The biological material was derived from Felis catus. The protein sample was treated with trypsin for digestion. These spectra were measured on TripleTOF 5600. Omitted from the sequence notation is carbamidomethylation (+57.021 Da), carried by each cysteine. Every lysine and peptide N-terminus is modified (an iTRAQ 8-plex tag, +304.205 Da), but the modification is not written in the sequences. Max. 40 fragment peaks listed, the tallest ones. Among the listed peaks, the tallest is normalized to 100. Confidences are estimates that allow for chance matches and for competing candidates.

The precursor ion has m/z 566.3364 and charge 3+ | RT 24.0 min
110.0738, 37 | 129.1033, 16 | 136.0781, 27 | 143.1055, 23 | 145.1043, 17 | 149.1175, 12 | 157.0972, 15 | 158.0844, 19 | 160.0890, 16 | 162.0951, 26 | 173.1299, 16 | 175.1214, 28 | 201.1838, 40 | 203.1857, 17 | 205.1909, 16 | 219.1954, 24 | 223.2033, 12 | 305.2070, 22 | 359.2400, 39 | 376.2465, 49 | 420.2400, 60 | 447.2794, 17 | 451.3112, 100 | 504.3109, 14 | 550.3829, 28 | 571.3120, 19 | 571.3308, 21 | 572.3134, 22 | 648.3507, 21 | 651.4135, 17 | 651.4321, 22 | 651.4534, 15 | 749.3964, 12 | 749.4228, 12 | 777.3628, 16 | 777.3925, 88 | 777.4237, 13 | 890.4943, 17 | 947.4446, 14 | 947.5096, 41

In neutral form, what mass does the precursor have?
Taking the proton mass 1.00728 off the m/z and then multiplying by 3 gives 1695.987 Da.

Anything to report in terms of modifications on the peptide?
No, none.

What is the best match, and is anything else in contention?
AAGSGELGVTVK
Estimated confidence: very high
Runners-up: none in contention

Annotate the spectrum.
376.2465 [b1], 447.2794 [b2], 451.3112 [y1], 504.3109 [b3], 550.3829 [y2], 648.3507 [b5], 651.4321 [y3], 777.3925 [b6], 890.4943 [b7], 947.5096 [b8]

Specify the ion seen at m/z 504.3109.
m/z 504.3109 represents b3, namely the first 3 residues (AAG), charge 1+.

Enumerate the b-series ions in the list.
b1, b2, b3, b5, b6, b7 and b8.